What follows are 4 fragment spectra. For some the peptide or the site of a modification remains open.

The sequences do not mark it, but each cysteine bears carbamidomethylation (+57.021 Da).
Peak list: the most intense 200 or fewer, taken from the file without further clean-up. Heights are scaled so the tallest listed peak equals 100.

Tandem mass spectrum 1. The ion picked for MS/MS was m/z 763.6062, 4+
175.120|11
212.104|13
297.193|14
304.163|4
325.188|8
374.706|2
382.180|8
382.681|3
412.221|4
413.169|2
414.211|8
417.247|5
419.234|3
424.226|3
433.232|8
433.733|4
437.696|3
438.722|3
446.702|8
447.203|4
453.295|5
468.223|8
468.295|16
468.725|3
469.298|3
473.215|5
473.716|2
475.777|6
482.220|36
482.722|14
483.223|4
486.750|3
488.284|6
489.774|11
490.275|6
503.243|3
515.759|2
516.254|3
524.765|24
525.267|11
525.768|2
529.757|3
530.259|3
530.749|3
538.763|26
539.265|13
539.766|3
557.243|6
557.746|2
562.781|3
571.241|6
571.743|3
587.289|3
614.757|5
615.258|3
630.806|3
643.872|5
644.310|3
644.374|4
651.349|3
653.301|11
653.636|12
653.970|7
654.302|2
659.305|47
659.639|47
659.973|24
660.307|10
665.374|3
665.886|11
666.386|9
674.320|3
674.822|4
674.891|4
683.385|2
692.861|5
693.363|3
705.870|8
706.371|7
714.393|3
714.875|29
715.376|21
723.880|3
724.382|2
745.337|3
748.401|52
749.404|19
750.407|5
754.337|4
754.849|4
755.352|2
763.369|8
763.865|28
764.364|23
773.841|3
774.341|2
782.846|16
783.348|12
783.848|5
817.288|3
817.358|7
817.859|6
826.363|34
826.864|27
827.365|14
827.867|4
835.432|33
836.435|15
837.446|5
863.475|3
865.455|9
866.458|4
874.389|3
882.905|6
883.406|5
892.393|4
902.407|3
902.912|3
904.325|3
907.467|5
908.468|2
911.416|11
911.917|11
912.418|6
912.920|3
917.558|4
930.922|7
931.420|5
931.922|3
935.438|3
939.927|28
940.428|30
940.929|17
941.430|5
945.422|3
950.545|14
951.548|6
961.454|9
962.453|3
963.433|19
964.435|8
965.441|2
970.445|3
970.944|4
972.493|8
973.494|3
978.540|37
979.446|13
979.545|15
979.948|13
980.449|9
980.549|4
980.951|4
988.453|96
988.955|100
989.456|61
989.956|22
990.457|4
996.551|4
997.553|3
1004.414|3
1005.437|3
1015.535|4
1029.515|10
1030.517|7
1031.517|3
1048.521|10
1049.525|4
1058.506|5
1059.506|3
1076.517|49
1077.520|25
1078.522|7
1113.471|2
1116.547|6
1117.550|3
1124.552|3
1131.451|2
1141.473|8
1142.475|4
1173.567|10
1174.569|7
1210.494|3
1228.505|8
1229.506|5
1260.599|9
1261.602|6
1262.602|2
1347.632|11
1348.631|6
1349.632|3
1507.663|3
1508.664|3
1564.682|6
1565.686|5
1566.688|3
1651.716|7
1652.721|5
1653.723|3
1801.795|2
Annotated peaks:
ion	m/z
y20 2+ M+1	988.955
y20 2+	988.453
y20 2+ M+2	989.456
y6	748.401
b9	1076.517
y20 3+ M+1	659.639
y20 3+	659.305
b9-H3PO4	978.540
b8 2+	482.220
y16 2+	826.363
y7	835.432
b18 2+ M+1	940.428
b18 2+	939.927
y16 2+ M+1	826.864
b9 2+	538.763
b9 M+1	1077.520
y20 3+ M+2	659.973
y20 2+ M+3	989.956
y6 M+1	749.404
b8	963.433
b18 2+ M+2	940.929
y15 2+	782.846
b9-H3PO4 M+1	979.545
y7 M+1	836.435
b8 2+ M+1	482.722
y16 2+ M+2	827.365
y20-H2O 2+	979.446
b9 2+ M+1	539.265
int. PGG	212.104
y20-H2O 2+ M+1	979.948
y15 2+ M+1	783.348
y18 2+	911.416
b9-H3PO4 2+	489.774
y1	175.120
y13	1347.632
y18 2+ M+1	911.917
b10	1173.567
y20 3+ M+3	660.307
y9	1029.515
a9	1048.521
y20-H2O 2+ M+2	980.449
b8-H3PO4	865.455
y12	1260.599
y8	972.493
b8-H3PO4 2+	433.232
int. LPGG	325.188
b6 2+	382.180
b8 M+1	964.435
b7 2+	446.702
b10 M+1	1174.569
y16	1651.716
b9 M+2	1078.522
b18-H2O 2+	930.922
y9 M+1	1030.517
y16-H2O 2+	817.358
y13 M+1	1348.631
y15	1564.682
y10	1116.547
b9-H3PO4 2+ M+1	490.275
y12 M+1	1261.602
y4	488.284
y17 2+	882.905
y18 2+ M+2	912.418
y16-H2O 2+ M+1	817.859
y16 M+1	1652.721
b18-H2O 2+ M+1	931.420
b18 2+ M+3	941.430
y15 2+ M+2	783.848
y6 M+2	750.407
y3	417.247
b8-H2O 2+	473.215
b9-H2O	1058.506
y15 M+1	1565.686
b4-H3PO4	453.295
y17 2+ M+1	883.406
y7 M+2	837.446
y13 2+ M+1	674.822
int. PGGLS	412.221
y16 2+ M+3	827.867
y14 2+	754.337
b8-H3PO4 M+1	866.458
y2	304.163
b8-H3PO4 2+ M+1	433.733
y20-H2O 2+ M+3	980.951
b7	892.393
a9 M+1	1049.525
y14 2+ M+1	754.849
b8 2+ M+2	483.223
b9-H3PO4 M+2	980.549
b7 2+ M+1	447.203
b9 2+ M+2	539.766
y18-H2O 2+ M+1	902.912
y8 M+1	973.494
y5	651.349
b9-H2O 2+	529.757
b9-H2O 2+ M+1	530.259
y14	1507.663
y13 2+	674.320
b12 2+	644.310
b18-H2O 2+ M+2	931.922
y18 2+ M+3	912.920
a8	935.438
y9 M+2	1031.517
b10 2+	587.289
y18-H2O 2+	902.407
y12 2+	630.806
b6 2+ M+1	382.681
b8-H2O	945.422
y14 M+1	1508.664
b6-H2O	745.337
y16 M+2	1653.723
y15 M+2	1566.688
y10 M+1	1117.550
b7-H2O	874.389
y8 2+	486.750
b9-H2O M+1	1059.506
b6-H3PO4	665.374
y15-H2O 2+	773.841
b7-H2O 2+	437.696
y13 M+2	1349.632
b8 M+2	965.441
y14 2+ M+2	755.352
y6 2+	374.706
b8-H2O 2+ M+1	473.716
y15-H2O 2+ M+1	774.341
int. PDEA	413.169
y12 M+2	1262.602
Best match: VKRS(ph)PDEALPGGLSGCSSGSGHSPYALER
Confidence: 99%

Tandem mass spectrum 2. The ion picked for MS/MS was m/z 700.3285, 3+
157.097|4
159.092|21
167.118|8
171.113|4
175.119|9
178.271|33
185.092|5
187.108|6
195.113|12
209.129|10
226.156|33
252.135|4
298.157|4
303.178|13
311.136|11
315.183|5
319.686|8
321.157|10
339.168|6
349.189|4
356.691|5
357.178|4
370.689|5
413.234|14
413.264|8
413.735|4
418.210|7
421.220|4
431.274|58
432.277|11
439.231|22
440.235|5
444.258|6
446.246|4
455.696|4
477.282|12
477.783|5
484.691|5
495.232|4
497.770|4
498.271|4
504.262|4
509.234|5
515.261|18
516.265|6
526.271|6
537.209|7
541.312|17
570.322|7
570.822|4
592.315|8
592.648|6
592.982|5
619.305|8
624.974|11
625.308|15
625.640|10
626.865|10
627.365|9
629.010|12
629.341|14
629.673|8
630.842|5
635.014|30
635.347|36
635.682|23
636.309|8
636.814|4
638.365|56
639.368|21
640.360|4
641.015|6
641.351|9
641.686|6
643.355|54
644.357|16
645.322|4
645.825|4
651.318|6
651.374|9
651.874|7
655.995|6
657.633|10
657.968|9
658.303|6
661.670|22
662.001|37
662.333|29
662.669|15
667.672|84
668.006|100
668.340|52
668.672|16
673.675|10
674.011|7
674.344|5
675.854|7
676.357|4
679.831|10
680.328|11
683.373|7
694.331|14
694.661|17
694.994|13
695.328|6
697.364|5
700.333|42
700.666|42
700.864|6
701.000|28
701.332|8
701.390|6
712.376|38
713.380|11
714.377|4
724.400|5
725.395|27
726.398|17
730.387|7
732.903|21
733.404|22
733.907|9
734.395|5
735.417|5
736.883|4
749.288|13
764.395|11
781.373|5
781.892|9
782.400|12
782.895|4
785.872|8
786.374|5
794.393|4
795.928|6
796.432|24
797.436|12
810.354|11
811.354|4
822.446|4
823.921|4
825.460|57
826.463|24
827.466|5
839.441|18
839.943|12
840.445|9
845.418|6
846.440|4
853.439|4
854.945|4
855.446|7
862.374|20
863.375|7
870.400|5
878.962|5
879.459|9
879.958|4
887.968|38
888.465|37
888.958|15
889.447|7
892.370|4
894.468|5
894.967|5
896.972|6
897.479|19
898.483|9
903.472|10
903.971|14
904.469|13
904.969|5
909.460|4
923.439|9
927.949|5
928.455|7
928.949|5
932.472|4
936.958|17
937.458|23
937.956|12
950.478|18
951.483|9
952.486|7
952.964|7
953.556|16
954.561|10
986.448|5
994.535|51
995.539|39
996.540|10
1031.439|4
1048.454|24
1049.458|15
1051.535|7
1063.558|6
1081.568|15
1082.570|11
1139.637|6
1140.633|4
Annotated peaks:
ion	m/z
precursor-H3PO4 3+ M+1	668.006
precursor-H3PO4 3+	667.672
y3	431.274
y7-H3PO4	825.460
y5	643.355
precursor-H3PO4 3+ M+2	668.340
precursor 3+ M+1	700.666
precursor 3+	700.333
y6-H3PO4	712.376
b2	226.156
precursor 3+ M+2	701.000
y7-H3PO4 M+1	826.463
b9	1048.454
y16-H3PO4 2+ M+1	937.458
b5-H3PO4	439.231
y12-H3PO4 2+ M+1	733.404
imm(W)	159.092
y12-H3PO4 2+	732.903
b8	862.374
b9-H3PO4	950.478
y16-H3PO4 2+	936.958
precursor-H2O 3+ M+1	694.661
y8-H3PO4	953.556
y5 M+1	644.357
precursor-H3PO4 3+ M+3	668.672
b9 M+1	1049.458
precursor-H2O 3+	694.331
y7-H3PO4 2+	413.234
precursor-H2O 3+ M+2	694.994
b7	749.288
y16-H3PO4 2+ M+2	937.956
y8-H3PO4 2+	477.282
y12 2+ M+1	782.400
y6	810.354
y3 M+1	432.277
y6-H3PO4 M+1	713.380
b12-H3PO4 2+ M+1	680.328
b8-H3PO4	764.395
b12-H3PO4 2+	679.831
y16 3+	657.633
y10-H3PO4 2+	626.865
y8-H3PO4 M+1	954.561
b2-NH3	209.129
y12-H3PO4 2+ M+2	733.907
y10-H3PO4 2+ M+1	627.365
b9-H3PO4 M+1	951.483
y16 3+ M+1	657.968
y12 2+	781.892
y7	923.439
b14-H3PO4 2+	785.872
y3-H2O	413.264
precursor 3+ M+3	701.332
y9 2+	619.305
b11-H2O 2+	636.309
b9-H3PO4 M+2	952.486
b16-H3PO4 2+ M+1	928.455
b8 M+1	863.375
y9-H3PO4 2+	570.322
y10 2+	675.854
b5	537.209
y8	1051.535
b7-H3PO4	651.318
precursor-H2O 3+ M+3	695.328
y9-H3PO4	1139.637
y8 2+	526.271
y16 3+ M+2	658.303
y8-H3PO4 2+ M+1	477.783
b5-H3PO4 M+1	440.235
int. WK	315.183
int. PS	185.092
b14-H3PO4 2+ M+1	786.374
b16-H3PO4 2+ M+2	928.949
b16-H3PO4 2+	927.949
y6-H3PO4 2+	356.691
y7-H3PO4 M+2	827.466
b11 2+ M+1	645.825
b3 2+	157.097
y9-H3PO4 2+ M+1	570.822
y9-H3PO4 M+1	1140.633
y12 2+ M+2	782.895
b11 2+	645.322
y10 2+ M+1	676.357
y6 M+1	811.354
b11-H2O 2+ M+1	636.814
y6-H3PO4 M+2	714.377
y7-H3PO4 2+ M+1	413.735
Best match: KPSGS(ph)PDLWKLS(ph)PDQRK
Confidence: 70%
Also possible: KPS(ph)GSPDLWKLS(ph)PDQRK (30%)

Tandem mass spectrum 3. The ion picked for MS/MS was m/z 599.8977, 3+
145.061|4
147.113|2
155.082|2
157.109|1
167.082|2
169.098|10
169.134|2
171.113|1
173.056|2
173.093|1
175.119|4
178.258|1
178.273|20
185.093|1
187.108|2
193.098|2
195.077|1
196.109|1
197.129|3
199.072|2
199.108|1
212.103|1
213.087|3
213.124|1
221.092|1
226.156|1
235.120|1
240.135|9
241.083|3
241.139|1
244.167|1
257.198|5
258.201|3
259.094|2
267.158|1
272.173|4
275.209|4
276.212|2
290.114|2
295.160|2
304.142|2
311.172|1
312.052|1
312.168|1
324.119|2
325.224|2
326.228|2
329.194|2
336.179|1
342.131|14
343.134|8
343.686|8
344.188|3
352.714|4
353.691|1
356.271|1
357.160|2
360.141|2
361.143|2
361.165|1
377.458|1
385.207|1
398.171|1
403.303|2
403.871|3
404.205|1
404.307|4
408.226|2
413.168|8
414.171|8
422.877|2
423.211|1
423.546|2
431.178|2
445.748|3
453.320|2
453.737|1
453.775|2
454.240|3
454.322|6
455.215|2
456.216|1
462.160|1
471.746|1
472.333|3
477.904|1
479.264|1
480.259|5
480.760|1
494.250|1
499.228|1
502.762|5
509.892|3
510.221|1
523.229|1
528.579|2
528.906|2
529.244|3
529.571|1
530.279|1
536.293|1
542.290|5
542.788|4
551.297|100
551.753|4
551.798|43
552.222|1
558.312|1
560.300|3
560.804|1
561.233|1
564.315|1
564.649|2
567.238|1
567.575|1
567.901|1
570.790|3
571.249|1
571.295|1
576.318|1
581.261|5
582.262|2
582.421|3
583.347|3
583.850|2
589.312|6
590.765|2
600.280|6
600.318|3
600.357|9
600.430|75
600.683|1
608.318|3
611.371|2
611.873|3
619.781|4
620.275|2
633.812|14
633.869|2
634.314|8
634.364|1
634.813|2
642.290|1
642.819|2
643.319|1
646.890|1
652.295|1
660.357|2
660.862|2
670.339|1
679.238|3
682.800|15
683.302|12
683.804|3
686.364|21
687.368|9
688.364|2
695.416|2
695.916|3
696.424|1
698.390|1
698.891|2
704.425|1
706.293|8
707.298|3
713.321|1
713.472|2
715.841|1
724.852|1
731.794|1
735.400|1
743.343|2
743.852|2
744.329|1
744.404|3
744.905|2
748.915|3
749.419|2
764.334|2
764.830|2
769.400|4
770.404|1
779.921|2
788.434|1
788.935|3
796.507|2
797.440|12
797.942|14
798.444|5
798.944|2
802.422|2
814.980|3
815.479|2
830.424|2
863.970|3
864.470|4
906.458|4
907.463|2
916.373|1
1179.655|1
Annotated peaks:
ion	m/z
y6	686.364
y12-H3PO4 2+	682.800
y12-H3PO4 2+ M+1	683.302
y6 M+1	687.368
y6 2+	343.686
y5	589.312
y1	175.119
y2	272.173
y8-H3PO4	906.458
y7-H3PO4	769.400
a2	145.061
y10 2+	619.781
y10-H3PO4 2+	570.790
y12-H3PO4 2+ M+2	683.804
y6 2+ M+1	344.188
y13-H3PO4 2+	764.334
b2	173.056
y8-H3PO4 M+1	907.463
y13-H3PO4 2+ M+1	764.830
y10 2+ M+1	620.275
y6 M+2	688.364
y3	329.194
y5 2+	295.160
y8-H3PO4 2+	453.737
precursor-H3PO4 3+	567.238
y10-H3PO4 2+ M+1	571.295
y7-H3PO4 M+1	770.404
b5-H3PO4	462.160
y7-H3PO4 2+	385.207
y9 2+	571.249
y12 2+	731.794
precursor-H3PO4 3+ M+2	567.901
precursor-H3PO4 3+ M+1	567.575
y3-NH3	312.168
y1-H2O	157.109
Best match: DGYGS(ph)PHHT(ph)PPYGPR
Confidence: 98%

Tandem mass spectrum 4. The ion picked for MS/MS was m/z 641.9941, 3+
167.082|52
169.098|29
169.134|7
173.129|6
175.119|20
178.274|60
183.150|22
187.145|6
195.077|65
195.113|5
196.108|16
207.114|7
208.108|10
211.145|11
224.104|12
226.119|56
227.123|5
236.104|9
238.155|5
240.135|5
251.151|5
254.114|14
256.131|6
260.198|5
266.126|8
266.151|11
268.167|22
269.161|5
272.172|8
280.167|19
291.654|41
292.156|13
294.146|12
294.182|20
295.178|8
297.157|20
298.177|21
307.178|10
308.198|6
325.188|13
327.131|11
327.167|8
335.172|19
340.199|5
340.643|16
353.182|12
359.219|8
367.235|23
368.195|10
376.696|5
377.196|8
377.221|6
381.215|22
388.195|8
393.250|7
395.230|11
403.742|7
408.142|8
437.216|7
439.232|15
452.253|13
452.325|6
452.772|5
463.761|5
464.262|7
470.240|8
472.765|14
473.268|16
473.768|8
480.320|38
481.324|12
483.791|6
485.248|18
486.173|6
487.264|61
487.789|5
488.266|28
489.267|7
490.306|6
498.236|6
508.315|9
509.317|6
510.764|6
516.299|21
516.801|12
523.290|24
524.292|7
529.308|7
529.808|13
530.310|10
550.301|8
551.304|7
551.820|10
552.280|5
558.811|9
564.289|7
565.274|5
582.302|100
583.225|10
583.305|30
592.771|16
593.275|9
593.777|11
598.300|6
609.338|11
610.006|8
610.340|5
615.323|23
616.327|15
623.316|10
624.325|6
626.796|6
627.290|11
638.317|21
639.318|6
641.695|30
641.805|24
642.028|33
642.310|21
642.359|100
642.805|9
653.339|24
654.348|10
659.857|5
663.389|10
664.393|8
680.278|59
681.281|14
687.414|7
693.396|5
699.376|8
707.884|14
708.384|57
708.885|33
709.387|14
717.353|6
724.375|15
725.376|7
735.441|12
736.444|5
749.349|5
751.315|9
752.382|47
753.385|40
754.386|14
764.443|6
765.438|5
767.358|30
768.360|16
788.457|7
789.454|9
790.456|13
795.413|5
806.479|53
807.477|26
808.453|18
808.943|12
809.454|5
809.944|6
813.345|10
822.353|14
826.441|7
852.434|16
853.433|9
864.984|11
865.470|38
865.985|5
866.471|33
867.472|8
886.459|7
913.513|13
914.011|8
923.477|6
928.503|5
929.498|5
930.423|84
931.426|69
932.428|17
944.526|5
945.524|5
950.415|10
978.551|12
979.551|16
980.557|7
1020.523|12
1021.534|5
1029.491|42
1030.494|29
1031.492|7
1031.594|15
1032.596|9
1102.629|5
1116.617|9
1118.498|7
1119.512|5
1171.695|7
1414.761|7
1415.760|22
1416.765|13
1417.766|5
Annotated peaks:
ion	m/z
y6-H3PO4	582.302
y6	680.278
int. PAG	226.119
b9	806.479
y6-H3PO4 2+	291.654
b5	480.320
y6-H3PO4 M+1	583.305
b2	169.098
b9 M+1	807.477
y7-H3PO4	653.339
b4	367.235
b3	268.167
int. LPS	298.177
y1	175.119
int. APAG	297.157
int. LPS-H2O	280.167
y5-H3PO4	485.248
y6 2+	340.643
y10-H3PO4	852.434
y8-H3PO4	724.375
int. PAGAAA	439.232
b12	1031.594
y8	822.353
y6 M+1	681.281
y6-H3PO4 2+ M+1	292.156
b8	735.441
int. APPS	353.182
b5 M+1	481.324
y12-H3PO4	1020.523
precursor-H3PO4 3+	609.338
y20-H3PO4 2+	864.984
int. APP	266.151
y5	583.225
y7-H3PO4 M+1	654.348
int. PAGAA	368.195
y10	950.415
y7	751.315
b12 M+1	1032.596
y10-H3PO4 M+1	853.433
y4-H3PO4	388.195
int. PSAA	327.167
y8-H3PO4 M+1	725.376
y12	1118.498
a5	452.325
y12-H3PO4 2+	510.764
int. PSA	256.131
y11-H3PO4	923.477
y4	486.173
y12-H3PO4 M+1	1021.534
int. PAG M+1	227.123
int. AAP	240.135
b8 M+1	736.444
b13	1102.629
y12 M+1	1119.512
y9-H3PO4	795.413
Best match: PAVVLPSAAPAGAAAPPSGS(ph)R
Confidence: 50%
Also possible: PAVVLPSAAPAGAAAPPS(ph)GSR (50%)

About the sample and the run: Species in the dataset: Saccharomyces cerevisiae and Homo sapiens. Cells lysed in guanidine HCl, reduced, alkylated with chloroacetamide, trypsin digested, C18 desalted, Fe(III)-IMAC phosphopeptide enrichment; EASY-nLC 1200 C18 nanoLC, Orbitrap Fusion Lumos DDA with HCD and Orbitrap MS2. MS instrument: Orbitrap Fusion Lumos.